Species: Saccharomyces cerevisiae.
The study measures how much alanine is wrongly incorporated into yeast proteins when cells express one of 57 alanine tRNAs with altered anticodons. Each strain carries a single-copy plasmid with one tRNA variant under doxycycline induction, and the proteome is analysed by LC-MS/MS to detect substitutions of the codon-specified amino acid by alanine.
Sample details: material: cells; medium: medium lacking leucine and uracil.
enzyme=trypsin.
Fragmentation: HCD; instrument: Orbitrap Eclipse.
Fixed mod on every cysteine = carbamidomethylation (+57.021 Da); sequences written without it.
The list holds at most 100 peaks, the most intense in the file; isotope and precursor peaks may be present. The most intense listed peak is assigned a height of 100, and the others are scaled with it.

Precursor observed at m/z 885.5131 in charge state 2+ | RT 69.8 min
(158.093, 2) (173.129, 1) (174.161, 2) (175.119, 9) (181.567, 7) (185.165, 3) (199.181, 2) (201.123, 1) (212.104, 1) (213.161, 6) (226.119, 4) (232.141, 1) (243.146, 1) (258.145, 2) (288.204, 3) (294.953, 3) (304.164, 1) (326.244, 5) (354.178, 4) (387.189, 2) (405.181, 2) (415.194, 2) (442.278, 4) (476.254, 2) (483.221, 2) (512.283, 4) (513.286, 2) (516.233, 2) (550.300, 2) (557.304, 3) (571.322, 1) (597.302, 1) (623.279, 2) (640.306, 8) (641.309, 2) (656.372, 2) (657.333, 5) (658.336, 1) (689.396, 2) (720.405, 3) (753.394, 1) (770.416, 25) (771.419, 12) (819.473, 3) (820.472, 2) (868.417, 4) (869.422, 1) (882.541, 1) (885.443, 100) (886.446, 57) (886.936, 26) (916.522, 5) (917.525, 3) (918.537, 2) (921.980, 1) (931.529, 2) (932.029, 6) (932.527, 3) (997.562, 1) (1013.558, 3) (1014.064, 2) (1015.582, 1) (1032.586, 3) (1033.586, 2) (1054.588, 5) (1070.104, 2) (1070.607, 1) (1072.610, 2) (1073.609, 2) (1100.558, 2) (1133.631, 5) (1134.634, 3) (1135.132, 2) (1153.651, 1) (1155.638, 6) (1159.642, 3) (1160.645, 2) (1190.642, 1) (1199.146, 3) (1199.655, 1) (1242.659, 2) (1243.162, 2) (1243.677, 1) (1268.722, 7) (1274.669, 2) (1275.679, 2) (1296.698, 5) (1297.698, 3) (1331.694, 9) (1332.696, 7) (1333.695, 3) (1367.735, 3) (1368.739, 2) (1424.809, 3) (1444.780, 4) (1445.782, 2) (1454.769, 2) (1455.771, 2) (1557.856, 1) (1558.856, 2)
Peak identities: 175.119 is y1, 689.396 is y6, 916.522 is y8, 1015.582 is y9, 1072.610 is y10, 1159.642 is y11, 1274.669 is y12, 1331.694 is y13, 1444.780 is y14, 1557.856 is y15, 213.161 is b2, 326.244 is b3, 158.093 is y1-NH3, 571.322 is y11-H2O^2, 185.165 is a2, 917.525 is y8 M+1, 1073.609 is y10 M+1, 1160.645 is y11 M+1, 1275.679 is y12 M+1, 1332.696 is y13 M+1, 1333.695 is y13 M+2, 1445.782 is y14 M+1, 1558.856 is y15 M+1
Rank 1: IVLIGDSGVGK(+42.01)SNLLSR (firm, 98%)
Mods: acetylation on K11
Chemical formula: C77H136N22O25
Bond coverage: 10 of 16
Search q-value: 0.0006